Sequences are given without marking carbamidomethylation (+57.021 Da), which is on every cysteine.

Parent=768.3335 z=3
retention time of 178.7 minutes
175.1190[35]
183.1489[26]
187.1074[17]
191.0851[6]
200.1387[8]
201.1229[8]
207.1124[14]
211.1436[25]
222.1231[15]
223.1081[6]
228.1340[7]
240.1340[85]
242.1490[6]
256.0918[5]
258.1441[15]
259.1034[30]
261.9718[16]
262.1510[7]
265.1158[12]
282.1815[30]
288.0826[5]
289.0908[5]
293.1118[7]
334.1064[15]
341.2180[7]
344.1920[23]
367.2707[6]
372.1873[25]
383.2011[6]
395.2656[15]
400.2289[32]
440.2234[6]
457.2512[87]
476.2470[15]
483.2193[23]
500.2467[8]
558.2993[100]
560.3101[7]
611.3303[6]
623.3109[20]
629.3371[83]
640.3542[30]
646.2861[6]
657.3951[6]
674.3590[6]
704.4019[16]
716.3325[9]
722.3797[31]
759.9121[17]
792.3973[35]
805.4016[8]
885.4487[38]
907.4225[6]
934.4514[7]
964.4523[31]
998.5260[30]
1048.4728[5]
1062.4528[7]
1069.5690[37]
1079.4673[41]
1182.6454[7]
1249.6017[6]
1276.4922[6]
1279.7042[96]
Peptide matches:
- GSNLQYESMDVDGDYATGPQR (almost certain)
PTMs: none; Elemental formula: C95H143N27O38S; Precursor mass error: -0.9 ppm; Matched intensity: 48%; Backbone bonds with an ion: 12 of 20; Measured neutral mass: 2301.979 Da; Residues whose order the peaks leave open: G1-N3, Y6-V11, P19-Q20
Peaks accounted for: y1 (175.1190) | internal NL-CO (200.1387) | internal NL (228.1340) | internal LQ (242.1490) | b3 (259.1034) | internal YE-CO (265.1158) | internal DGD (288.0826) | internal YE (293.1118) | internal SMD (334.1064) | a4 (344.1920) | b4 (372.1873) | y3-NH3 (383.2011) | y3 (400.2289) | y4-NH3 (440.2234) | y4 (457.2512) | b5-NH3 (483.2193) | b5 (500.2467) | y5 (558.2993) | y6-H2O (611.3303) | y6 (629.3371) | b6-NH3 (646.2861) | y7 (792.3973) | y8 (907.4225) | y9 (964.4523) | y10-NH3 (1062.4528) | y10 (1079.4673)

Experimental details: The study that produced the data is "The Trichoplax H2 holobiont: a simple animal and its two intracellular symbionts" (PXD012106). The sample material stems from Trichoplax sp. H2. Experimental condition: material: whole animals. The digest was prepared with trypsin. These are HCD spectra acquired on Q Exactive.